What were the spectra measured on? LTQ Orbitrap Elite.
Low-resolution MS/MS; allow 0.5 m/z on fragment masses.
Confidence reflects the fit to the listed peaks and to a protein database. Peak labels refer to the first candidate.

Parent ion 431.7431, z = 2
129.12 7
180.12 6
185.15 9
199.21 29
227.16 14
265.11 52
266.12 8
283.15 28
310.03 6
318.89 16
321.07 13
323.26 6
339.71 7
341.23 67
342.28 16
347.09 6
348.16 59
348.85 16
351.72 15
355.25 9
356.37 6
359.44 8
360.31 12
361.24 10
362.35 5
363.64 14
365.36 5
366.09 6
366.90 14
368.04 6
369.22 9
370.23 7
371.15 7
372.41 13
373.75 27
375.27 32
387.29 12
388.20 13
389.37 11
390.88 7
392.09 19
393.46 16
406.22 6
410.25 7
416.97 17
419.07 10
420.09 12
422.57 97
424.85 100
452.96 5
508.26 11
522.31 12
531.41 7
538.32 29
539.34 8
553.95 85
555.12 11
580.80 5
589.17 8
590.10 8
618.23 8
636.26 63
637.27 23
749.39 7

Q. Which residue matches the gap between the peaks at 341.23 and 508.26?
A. gap=167.03; residue=serine (S) with phosphorylation; residue mass=167.00

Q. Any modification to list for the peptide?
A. Yes. Mods: phosphorylation on S4.

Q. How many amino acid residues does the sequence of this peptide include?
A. Length: 7 residues.

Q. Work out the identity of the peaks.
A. [(422.57, "precursor-H2O++"), (341.23, "y3"), (636.26, "y5"), (375.27, "y6++"), (199.21, "a2"), (538.32, "y5-H3PO4"), (637.27, "y5 isotope"), (318.89, "y5++"), (227.16, "b2"), (522.31, "b4"), (508.26, "y4"), (355.25, "b3"), (539.34, "y5-H3PO4 isotope"), (749.39, "y6"), (129.12, "y1-H2O"), (410.25, "y4-H3PO4"), (323.26, "y3-H2O")]

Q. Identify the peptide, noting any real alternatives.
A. LLKS[+79.9663]PPK
Match probability: 99%